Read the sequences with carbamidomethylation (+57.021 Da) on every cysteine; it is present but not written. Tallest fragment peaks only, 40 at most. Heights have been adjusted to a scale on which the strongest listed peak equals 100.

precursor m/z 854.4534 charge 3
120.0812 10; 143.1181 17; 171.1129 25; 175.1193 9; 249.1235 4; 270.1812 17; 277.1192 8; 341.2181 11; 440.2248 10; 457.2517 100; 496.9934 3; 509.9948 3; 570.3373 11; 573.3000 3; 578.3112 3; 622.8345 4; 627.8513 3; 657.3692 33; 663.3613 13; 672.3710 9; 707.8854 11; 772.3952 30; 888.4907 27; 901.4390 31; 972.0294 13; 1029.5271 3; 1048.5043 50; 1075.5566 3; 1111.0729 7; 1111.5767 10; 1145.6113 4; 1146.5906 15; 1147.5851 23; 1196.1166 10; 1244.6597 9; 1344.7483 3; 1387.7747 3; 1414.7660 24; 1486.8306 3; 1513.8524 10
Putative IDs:
- AVVAYDLRPSLSAAVFEDSLPGQR - 99%
PTMs: none | Calculated monoisotopic mass: 2560.3286 Da | Precursor mass error: +3.8 ppm | Protein match: Proto-oncogene serine/threonine-protein kinase mos (MOS, P00540) | Protein's organism: Homo sapiens | Observed mass: 2560.338 Da | Stretches of unproven order: A1-V2, L7-R8, P9-A13, P21-Q23
Peak identities: 120.0812 = immonium F, 143.1181 = a2, 171.1129 = b2, 175.1193 = y1, 249.1235 = internal FE-CO, 270.1812 = b3, 277.1192 = internal FE, 341.2181 = b4, 440.2248 = y4-NH3, 457.2517 = y4, 570.3373 = y5, 627.8513 = b12-H2O++, 657.3692 = y6, 663.3613 = b13-H2O++, 672.3710 = b13++, 707.8854 = b14++, 772.3952 = y7, 888.4907 = b8, 901.4390 = y8, 972.0294 = y18++, 1029.5271 = y19++, 1048.5043 = y9, 1111.0729 = y20++, 1111.5767 = y20++ isotope, 1146.5906 = y21++, 1147.5851 = y10, 1196.1166 = y22++, 1414.7660 = b14, 1513.8524 = b15

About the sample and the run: Organism: Homo sapiens. Method used for fragmentation: HCD.